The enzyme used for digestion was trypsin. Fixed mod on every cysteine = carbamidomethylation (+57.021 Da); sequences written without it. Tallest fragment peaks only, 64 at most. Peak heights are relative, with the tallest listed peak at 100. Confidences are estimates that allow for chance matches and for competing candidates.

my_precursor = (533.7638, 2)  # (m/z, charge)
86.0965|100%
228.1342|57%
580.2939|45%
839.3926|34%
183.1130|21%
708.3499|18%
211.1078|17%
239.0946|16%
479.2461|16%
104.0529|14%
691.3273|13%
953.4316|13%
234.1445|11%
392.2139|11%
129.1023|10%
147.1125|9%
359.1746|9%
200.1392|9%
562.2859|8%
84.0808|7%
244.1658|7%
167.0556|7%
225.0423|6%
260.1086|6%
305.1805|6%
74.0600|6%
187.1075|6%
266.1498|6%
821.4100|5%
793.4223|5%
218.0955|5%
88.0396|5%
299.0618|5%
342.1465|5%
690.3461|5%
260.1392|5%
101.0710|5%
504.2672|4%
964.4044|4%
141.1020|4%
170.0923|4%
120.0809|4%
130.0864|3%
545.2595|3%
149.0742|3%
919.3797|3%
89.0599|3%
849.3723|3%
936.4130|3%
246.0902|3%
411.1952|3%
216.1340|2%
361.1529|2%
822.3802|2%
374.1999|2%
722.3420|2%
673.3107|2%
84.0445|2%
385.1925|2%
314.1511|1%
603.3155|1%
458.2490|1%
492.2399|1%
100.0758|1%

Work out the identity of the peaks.
147.1125 y1 +K; 234.1445 y2 +S; 305.1805 y3 +A; 392.2139 y4 +S; 479.2461 y5 +S; 580.2939 y6 +T; 708.3499 y7 +Q; 839.3926 y8 +M; 953.4316 y9 +N; 228.1342 b2 +LN; 359.1746 b3 +M; 129.1023 y1-H2O; 130.0864 y1-NH3; 216.1340 y2-H2O; 374.1999 y4-H2O; 562.2859 y6-H2O; 690.3461 y7-H2O; 691.3273 y7-NH3; 411.1952 y8-H2O²⁺; 936.4130 y9-NH3; 211.1078 b2-NH3; 342.1465 b3-NH3; 200.1392 a2; 218.0955 internal NM-CO; 246.0902 internal NM; 260.1086 internal MQ; 361.1529 internal MQT; 74.0600 immonium T; 84.0445 immonium Q-NH3; 84.0808 immonium K-NH3; 86.0965 immonium L/I; 101.0710 immonium Q; 104.0529 immonium M

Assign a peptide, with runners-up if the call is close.
LNMQTSSASK
Match confidence: confident

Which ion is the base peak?
You are looking at immonium L/I at m/z 86.0965, which corresponds to the immonium ion of leucine or isoleucine.

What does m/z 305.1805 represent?
The identity of the m/z 305.1805 peak is y3: the last 3 residues (ASK), charge 1+.